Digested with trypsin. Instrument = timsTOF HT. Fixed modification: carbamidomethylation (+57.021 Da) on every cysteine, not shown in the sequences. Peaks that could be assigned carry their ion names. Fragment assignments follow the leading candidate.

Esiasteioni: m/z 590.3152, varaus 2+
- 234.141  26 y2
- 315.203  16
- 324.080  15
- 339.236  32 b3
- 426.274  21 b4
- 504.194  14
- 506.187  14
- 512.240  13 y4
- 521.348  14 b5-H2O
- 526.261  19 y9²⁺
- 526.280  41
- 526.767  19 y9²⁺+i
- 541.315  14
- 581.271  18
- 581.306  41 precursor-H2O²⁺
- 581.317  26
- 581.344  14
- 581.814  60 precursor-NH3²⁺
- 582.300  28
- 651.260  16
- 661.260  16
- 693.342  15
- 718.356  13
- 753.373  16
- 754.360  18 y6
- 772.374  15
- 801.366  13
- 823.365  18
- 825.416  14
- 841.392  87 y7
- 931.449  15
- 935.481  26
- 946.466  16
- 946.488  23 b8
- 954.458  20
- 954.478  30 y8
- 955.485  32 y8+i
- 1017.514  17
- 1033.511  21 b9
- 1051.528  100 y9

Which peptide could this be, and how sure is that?
KPISIEYDSK
ID confidence: 99%